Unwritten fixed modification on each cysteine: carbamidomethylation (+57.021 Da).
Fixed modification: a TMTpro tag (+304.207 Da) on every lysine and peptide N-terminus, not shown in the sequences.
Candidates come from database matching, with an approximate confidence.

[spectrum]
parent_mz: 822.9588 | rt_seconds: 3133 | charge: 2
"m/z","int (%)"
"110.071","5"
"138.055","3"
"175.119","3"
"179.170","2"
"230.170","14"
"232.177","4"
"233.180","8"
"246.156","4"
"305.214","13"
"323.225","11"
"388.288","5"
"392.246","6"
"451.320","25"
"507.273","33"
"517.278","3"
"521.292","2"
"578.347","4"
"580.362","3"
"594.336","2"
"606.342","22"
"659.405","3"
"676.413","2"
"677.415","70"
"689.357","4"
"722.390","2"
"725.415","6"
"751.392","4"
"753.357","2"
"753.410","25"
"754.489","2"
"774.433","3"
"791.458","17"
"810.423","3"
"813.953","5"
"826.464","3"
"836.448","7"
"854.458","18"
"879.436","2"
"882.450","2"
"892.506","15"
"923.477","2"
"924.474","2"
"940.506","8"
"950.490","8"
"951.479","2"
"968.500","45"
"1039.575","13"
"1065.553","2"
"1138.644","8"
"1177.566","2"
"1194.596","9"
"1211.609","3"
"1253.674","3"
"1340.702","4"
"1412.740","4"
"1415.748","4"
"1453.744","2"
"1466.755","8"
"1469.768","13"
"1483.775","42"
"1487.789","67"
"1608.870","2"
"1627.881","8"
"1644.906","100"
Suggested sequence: SDVFTNPEK
Conf.: confident
Modifications: only the fixed ones; Molecular formula: C61[13C]14H119N13[15N]4O23; Precursor mass error: +0.9 ppm; Share of listed intensity explained: 65%; Backbone bonds with an ion: 8 of 8; Protein match: Exocyst complex component 5 (Exoc5, P97878); Location: 147-155; Observed mass: 1643.903 Da
Peak assignments: 305.214 = intact tag, 392.246 = b1, 451.320 = y1, 507.273 = b2, 578.347 = a3, 580.362 = y2, 606.342 = b3, 659.405 = y3-H2O, 677.415 = y3, 725.415 = a4, 753.410 = b4, 774.433 = y4-NH3, 791.458 = y4, 813.953 = p-H2O++, 826.464 = a5, 836.448 = b5-H2O, 854.458 = b5, 892.506 = y5, 940.506 = a6, 950.490 = b6-H2O, 951.479 = b6-NH3, 968.500 = b6, 1039.575 = y6, 1065.553 = b7, 1138.644 = y7, 1177.566 = b8-NH3, 1194.596 = b8, 1253.674 = y8, 1644.906 = p

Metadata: In terms of species, the sample is from Rattus norvegicus. Experimental condition: material: hippocampus; time: aged (70 weeks old at start); tmt mix: ethanol gavage and water gavage rats; fraction: 24. Proteins were digested with trypsin. MS used: Q Exactive HF.